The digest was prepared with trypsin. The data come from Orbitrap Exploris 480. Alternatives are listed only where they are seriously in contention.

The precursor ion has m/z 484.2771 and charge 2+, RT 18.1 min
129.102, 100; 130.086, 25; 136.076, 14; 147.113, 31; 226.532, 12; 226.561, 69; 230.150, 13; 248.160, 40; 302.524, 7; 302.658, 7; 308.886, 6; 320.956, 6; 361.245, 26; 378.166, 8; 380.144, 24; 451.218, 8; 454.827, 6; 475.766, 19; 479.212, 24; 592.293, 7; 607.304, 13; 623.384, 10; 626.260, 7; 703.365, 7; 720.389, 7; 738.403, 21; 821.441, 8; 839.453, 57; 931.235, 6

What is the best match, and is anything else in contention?
KTDYVITK (confidence 0.99)

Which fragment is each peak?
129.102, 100 [y1-H2O]; 130.086, 25 [y1-NH3]; 136.076, 14 [imm(Y)]; 147.113, 31 [y1]; 226.532, 12 [?]; 226.561, 69 [?]; 230.150, 13 [b2]; 248.160, 40 [y2]; 302.524, 7 [?]; 302.658, 7 [?]; 308.886, 6 [?]; 320.956, 6 [?]; 361.245, 26 [y3]; 378.166, 8 [DYV internal]; 380.144, 24 [TDY internal]; 451.218, 8 [?]; 454.827, 6 [?]; 475.766, 19 [prec-NH3++]; 479.212, 24 [TDYV internal]; 592.293, 7 [?]; 607.304, 13 [b5]; 623.384, 10 [y5]; 626.260, 7 [?]; 703.365, 7 [b6-NH3]; 720.389, 7 [b6]; 738.403, 21 [y6]; 821.441, 8 [b7]; 839.453, 57 [y7]; 931.235, 6 [?]

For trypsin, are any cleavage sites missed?
1 (after K1).

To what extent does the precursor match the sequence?
Error +1.1 ppm vs. calculated m/z 484.2766.

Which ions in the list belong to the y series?
y1, y2, y3, y5, y6 and y7.